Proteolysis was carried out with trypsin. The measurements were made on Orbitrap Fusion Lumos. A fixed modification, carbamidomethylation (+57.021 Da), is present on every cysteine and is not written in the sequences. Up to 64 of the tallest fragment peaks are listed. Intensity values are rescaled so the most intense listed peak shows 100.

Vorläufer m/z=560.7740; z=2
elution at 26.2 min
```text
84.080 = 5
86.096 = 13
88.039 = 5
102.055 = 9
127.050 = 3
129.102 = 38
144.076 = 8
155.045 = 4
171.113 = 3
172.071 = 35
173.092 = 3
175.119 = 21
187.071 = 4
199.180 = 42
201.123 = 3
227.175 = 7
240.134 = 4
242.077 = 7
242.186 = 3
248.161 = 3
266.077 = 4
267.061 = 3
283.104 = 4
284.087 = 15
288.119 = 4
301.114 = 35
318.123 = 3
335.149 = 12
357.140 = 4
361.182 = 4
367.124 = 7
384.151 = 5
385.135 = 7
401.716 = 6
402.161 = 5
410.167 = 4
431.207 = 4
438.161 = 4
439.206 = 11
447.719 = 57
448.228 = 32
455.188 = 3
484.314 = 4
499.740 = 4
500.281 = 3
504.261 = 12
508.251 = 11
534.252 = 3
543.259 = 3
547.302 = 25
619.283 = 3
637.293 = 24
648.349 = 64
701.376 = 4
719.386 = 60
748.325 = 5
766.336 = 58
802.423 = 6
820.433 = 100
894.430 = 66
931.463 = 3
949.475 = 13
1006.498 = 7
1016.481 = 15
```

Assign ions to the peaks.
175.119,y1
335.149,y2
448.228,y3
547.302,y4
648.349,y5
719.386,y6
820.433,y7
949.475,y8
1006.498,y9
172.071,b2
301.114,b3
402.161,b4
318.123,y2-NH3
431.207,y3-NH3
701.376,y6-H2O
802.423,y7-H2O
401.716,y7-H2O 2+
931.463,y8-H2O
155.045,b2-NH3
283.104,b3-H2O
284.087,b3-NH3
384.151,b4-H2O
385.135,b4-NH3
455.188,b5-H2O
144.076,a2
173.092,internal-TA
187.071,internal-GE
201.123,internal-TV
288.119,internal-GET
86.096,Imm-L/I
102.055,Imm-E

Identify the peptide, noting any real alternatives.
NGETATVLCR
Certainty: firm, 99%
Probably co-isolated: LIKEEFADR, 2+, precursor 560.80. Ions: b2 227.175, y3 361.182, b4 484.314, y4 508.251, y5 637.293, y6 766.336, y7 894.430